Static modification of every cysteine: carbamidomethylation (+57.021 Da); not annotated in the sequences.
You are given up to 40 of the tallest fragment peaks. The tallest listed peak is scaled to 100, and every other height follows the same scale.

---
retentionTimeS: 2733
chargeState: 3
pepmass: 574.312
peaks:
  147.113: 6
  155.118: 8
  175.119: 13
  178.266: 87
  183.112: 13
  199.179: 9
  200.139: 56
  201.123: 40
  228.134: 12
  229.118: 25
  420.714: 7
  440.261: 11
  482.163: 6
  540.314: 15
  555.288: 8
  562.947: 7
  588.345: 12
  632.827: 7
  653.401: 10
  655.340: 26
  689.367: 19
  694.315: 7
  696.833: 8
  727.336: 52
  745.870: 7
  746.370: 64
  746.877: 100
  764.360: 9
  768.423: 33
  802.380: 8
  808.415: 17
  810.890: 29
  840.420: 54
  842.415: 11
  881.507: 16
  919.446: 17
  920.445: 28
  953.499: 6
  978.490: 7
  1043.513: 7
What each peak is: 147.113 is y1 +K; 440.261 is y4 +GHV; 555.288 is y5 +D; 727.336 is y7 +GD; 840.420 is y8 +L; 420.714 is y8^2; 953.499 is y9 +L; 229.118 is b2 +DI; 655.340 is b6; 768.423 is b7 +L; 881.507 is b8 +L; 632.827 is b12-NH3^2; 201.123 is a2
Peptide: DIKPSNLLLGDDGHVK (0.99)
Mods: none; Elemental formula: C75H125N21O25; Theoretical neutral mass: 1719.9155 Da; Backbone bonds with an ion: 8 of 15; Protein: calcium/calmodulin-dependent protein kinase (CAMKK1, A0A2I3MXN9); Position in protein: 302-317

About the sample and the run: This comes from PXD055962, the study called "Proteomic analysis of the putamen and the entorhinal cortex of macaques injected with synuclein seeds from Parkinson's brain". The sample: organism: Papio (baboon). The proteins underwent trypsin digestion. Peptides were fragmented with HCD and the spectra were recorded on Orbitrap Fusion Lumos.